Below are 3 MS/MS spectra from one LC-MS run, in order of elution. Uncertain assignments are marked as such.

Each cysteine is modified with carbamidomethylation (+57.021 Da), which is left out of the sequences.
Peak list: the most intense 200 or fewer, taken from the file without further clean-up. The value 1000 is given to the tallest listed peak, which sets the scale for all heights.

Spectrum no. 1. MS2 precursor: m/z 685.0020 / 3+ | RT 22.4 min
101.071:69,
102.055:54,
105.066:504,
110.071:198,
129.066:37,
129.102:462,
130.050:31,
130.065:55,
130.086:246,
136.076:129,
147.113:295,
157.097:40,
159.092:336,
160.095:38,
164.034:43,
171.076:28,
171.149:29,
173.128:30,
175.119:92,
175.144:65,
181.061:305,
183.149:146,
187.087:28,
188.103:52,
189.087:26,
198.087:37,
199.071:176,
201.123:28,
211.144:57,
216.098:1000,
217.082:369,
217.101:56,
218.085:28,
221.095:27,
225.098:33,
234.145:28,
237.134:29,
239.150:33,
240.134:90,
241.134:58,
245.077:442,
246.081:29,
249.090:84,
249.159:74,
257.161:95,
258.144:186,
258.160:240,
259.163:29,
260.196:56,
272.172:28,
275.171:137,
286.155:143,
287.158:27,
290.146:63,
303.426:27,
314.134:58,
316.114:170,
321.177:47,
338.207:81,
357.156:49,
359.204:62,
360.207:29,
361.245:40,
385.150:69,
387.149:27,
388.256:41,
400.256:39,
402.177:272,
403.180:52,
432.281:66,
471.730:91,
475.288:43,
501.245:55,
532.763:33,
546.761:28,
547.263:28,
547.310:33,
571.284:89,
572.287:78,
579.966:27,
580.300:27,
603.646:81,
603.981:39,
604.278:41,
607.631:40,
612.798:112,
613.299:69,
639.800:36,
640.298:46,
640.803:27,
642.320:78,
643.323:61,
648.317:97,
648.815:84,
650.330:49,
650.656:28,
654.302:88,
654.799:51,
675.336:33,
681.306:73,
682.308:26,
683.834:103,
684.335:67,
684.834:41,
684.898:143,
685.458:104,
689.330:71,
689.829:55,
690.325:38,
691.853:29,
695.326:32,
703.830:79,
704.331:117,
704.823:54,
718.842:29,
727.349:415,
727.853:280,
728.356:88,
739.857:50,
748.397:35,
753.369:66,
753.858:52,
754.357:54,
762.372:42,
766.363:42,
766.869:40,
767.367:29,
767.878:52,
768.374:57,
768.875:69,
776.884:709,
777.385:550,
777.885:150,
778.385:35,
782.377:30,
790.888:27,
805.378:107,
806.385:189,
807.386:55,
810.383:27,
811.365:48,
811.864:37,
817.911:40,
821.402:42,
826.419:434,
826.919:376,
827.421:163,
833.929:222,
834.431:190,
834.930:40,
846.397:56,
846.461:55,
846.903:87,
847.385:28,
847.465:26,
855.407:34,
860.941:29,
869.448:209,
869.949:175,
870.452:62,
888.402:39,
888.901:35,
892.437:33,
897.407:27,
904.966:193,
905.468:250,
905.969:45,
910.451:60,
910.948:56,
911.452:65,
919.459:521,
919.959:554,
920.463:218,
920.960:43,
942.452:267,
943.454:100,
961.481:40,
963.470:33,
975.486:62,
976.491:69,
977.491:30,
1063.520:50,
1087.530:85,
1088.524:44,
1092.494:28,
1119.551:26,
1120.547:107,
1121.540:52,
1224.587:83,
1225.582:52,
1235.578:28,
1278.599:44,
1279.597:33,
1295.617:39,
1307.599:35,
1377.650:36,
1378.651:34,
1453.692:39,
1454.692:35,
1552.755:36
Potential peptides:
  DEAAGNLRQHDAEVDATLK | 99%
Molecular formula: C84H137N27O33
Fragment matches: 147.11 y1; 260.20 y2; 361.25 y3; 432.28 y4; 547.31 y5; 846.46 y8; 961.48 y9; 691.85 y12++; 748.40 y13++; 833.93 y15++; 869.45 y16++; 579.97 y16+++; 904.97 y17++; 603.65 y17+++; 245.08 b2; 316.11 b3; 387.15 b4; 546.76 b10++; 604.28 b11++; 639.80 b12++; 753.86 b14++; 811.37 b15++; 897.41 b17++; 129.10 y1-H2O; 130.09 y1-NH3; 860.94 y16-NH3++; 888.40 b17-H2O++; 217.08 a2; 101.07 immonium Q; 102.06 immonium E; 110.07 immonium H; 218.09 a2 isotope; 246.08 b2 isotope; 547.26 b10++ isotope; 580.30 y16+++ isotope; 603.98 y17+++ isotope; 640.30 b12++ isotope; 640.80 b12++ 2nd isotope; 754.36 b14++ isotope; 811.86 b15++ isotope; 834.43 y15++ isotope; 834.93 y15++ 2nd isotope; 847.47 y8 isotope; 869.95 y16++ isotope; 870.45 y16++ 2nd isotope; 888.90 b17-H2O++ isotope; 905.47 y17++ isotope; 905.97 y17++ 2nd isotope

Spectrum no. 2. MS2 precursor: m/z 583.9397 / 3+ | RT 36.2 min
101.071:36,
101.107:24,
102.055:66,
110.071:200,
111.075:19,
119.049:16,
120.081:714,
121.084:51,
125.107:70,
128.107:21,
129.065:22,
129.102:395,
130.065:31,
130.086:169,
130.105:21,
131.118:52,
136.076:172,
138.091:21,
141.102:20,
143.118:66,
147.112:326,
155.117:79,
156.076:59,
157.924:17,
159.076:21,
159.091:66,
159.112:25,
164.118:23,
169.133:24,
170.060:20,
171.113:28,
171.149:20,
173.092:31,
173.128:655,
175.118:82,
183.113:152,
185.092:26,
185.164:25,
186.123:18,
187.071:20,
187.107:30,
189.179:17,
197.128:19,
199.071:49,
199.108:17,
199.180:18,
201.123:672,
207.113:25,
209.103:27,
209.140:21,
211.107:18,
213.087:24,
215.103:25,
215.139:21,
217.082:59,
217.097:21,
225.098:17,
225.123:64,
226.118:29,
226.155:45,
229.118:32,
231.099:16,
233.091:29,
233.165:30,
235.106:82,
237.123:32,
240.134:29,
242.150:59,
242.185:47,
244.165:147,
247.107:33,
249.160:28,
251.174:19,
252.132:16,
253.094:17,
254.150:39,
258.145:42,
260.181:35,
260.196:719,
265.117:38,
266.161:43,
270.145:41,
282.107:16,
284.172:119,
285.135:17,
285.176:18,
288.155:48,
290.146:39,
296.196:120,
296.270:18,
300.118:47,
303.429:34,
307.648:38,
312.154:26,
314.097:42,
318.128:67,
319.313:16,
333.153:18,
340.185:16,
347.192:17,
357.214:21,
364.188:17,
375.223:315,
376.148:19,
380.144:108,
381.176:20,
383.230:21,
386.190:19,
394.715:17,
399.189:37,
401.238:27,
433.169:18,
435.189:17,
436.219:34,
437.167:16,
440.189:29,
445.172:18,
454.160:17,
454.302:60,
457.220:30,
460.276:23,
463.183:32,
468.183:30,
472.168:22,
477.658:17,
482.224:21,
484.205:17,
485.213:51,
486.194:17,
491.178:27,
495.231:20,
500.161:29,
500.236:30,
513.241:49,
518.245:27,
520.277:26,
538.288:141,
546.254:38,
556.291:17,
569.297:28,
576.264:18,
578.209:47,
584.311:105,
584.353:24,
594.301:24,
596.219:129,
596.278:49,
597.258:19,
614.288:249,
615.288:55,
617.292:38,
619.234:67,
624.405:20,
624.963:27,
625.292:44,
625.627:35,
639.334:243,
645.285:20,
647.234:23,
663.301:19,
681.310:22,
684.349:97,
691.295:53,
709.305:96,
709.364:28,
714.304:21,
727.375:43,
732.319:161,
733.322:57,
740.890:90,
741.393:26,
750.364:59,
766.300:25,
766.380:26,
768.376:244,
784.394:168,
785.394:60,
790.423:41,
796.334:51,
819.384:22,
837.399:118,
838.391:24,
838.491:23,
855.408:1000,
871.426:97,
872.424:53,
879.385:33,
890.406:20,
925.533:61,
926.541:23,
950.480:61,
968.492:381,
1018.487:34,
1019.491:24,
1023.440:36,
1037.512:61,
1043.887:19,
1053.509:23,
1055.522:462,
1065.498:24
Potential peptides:
  IFTSD[Dehydrated]ADFSGITNDHK | 30%
  IFT[Dehydrated]SDADFSGITNDHK | 25%
  IFTSDAD[Dehydrated]FSGITNDHK | 20%
  IFTS[Dehydrated]DADFSGITNDHK | 15%
Same sequence; the site is what is uncertain.
Fragment matches, assuming the first: 147.11 y1; 284.17 y2; 513.24 y4; 614.29 y5; 307.65 y5++; 727.38 y6; 364.19 y6++; 784.39 y7; 871.43 y8; 436.22 y8++; 1018.49 y9; 546.25 b5; 617.29 b6; 732.32 b7; 879.39 b8; 1023.44 b10; 129.10 y1-H2O; 130.09 y1-NH3; 266.16 y2-H2O; 495.23 y4-H2O; 596.28 y5-H2O; 597.26 y5-NH3; 709.36 y6-H2O; 766.38 y7-H2O; 714.30 b7-H2O; 233.17 a2; 240.13 internal-SGI-H2O; 258.15 internal-SGI; 433.17 internal-FTSD[Dehydrated]; 468.18 internal-TNDH; 101.11 immonium K; 110.07 immonium H; 120.08 immonium F; 111.08 immonium H isotope; 121.08 immonium F isotope; 130.11 y1-H2O isotope; 285.18 y2 isotope; 615.29 y5 isotope; 733.32 b7 isotope; 785.39 y7 isotope; 872.42 y8 isotope; 1019.49 y9 isotope

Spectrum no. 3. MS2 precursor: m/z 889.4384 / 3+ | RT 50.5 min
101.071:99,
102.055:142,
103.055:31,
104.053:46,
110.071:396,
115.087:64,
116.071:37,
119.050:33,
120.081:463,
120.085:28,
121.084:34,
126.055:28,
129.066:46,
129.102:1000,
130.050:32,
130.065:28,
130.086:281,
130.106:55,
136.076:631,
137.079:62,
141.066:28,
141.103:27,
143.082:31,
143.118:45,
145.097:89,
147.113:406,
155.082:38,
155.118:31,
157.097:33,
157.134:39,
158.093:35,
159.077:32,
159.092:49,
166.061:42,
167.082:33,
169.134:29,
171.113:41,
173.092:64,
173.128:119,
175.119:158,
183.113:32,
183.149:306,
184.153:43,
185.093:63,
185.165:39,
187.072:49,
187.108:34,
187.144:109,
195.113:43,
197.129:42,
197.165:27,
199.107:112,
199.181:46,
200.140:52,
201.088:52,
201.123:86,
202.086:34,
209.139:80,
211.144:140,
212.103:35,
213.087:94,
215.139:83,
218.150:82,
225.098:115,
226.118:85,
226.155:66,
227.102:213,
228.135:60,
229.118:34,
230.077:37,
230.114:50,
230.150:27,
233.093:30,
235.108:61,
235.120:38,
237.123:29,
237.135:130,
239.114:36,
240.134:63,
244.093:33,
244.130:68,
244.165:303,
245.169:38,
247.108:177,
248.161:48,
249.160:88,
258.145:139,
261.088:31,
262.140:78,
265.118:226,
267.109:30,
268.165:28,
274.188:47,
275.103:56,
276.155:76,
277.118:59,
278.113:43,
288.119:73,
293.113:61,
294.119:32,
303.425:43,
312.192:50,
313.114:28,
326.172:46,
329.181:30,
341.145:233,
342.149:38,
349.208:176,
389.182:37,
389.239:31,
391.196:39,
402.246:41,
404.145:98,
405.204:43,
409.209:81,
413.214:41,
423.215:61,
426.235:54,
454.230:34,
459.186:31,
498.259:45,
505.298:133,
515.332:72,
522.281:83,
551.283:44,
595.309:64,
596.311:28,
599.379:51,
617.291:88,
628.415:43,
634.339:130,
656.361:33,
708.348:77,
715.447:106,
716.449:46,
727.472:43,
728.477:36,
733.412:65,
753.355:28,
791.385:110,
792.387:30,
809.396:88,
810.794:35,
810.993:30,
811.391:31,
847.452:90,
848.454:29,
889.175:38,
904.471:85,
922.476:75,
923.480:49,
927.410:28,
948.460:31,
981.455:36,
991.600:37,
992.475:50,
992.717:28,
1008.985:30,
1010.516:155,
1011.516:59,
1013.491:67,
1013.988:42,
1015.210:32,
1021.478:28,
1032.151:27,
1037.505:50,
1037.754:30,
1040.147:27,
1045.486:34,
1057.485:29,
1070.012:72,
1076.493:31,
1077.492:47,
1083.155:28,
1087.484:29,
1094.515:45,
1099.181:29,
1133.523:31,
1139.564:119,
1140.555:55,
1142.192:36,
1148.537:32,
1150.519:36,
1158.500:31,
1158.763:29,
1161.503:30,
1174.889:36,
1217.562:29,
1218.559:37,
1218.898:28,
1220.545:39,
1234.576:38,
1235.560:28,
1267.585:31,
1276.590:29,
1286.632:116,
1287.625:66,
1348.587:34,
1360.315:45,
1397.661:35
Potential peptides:
  HVWVGETIN[Deamidated]GGTQFEYNVEGVTTK | 70%
  HVWVGETINGGTQFEYNVEGVTTK at M+1 | 20%
A deamidated peptide is hard to tell from a heavier isotope of the unmodified one.
Fragment matches, assuming the first: 147.11 y1; 248.16 y2; 349.21 y3; 505.30 y5; 634.34 y6; 733.41 y7; 847.45 y8; 1010.52 y9; 1139.56 y10; 1286.63 y11; 237.14 b2; 423.22 b3; 522.28 b4; 708.35 b6; 809.40 b7; 405.20 b7++; 922.48 b8; 1037.51 b9; 129.10 y1-H2O; 130.09 y1-NH3; 230.15 y2-H2O; 116.07 y2-NH3++; 1397.66 y12-NH3; 791.39 b7-H2O; 904.47 b8-H2O; 1077.49 b10-NH3; 1234.58 b12-H2O; 1235.56 b12-NH3; 209.14 a2; 230.08 internal-N[Deamidated]GG; 240.13 internal-GVT-H2O; 258.15 internal-GVT; 288.12 internal-GET; 101.07 immonium Q; 102.06 immonium E; 110.07 immonium H; 120.08 immonium F; 136.08 immonium Y; 159.09 immonium W; 121.08 immonium F isotope; 137.08 immonium Y isotope; 792.39 b7-H2O isotope; 848.45 y8 isotope; 923.48 b8 isotope; 1011.52 y9 isotope; 1287.63 y11 isotope

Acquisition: Proteolysis: trypsin. Mass spectrometer: Q Exactive HF-X.